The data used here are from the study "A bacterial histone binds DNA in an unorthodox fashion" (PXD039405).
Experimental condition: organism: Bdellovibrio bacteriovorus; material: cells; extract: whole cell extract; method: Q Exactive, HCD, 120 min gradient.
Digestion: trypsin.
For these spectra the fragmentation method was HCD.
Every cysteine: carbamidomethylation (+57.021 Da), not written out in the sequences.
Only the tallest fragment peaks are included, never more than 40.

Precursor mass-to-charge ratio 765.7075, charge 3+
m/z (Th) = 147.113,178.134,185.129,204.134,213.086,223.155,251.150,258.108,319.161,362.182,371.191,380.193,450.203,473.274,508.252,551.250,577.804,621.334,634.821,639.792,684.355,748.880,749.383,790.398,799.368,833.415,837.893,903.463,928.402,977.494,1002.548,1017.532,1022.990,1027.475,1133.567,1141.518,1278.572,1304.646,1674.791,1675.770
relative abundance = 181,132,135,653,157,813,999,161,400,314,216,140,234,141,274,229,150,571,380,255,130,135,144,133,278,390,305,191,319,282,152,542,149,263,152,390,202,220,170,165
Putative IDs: {"HLEQLPDLAHNVETFTMDGK": "99%"}
PTMs: none | Chemical formula: C100H155N27O33S | Theoretical neutral mass: 2294.1001 Da | Mass error: +0.2 ppm | Backbone bonds with an ion: 15 of 19 | Protein's organism: Bdellovibrio bacteriovorus
Assigned peaks: y1 = 147.113, y2 = 204.134, y3 = 319.161, y4 = 450.203, y5 = 551.250, y7 = 799.368, y8 = 928.402, y9 = 1027.475, y10 = 1141.518, y11 = 1278.572, y11^2+ = 639.792, y15 = 1674.791, y15^2+ = 837.893, y18^2+ = 1022.990, b2 = 251.150, b3 = 380.193, b4 = 508.252, b5 = 621.334, b7 = 833.415, b9 = 1017.532, b10^2+ = 577.804, b11^2+ = 634.821, b12^2+ = 684.355, b13^2+ = 748.880, b3-18 = 362.182, b14-18^2+ = 790.398, a2 = 223.155, LA internal = 185.129, PD internal = 213.086, EQ internal = 258.108, LEQ internal = 371.191, b13^2+ 13C = 749.383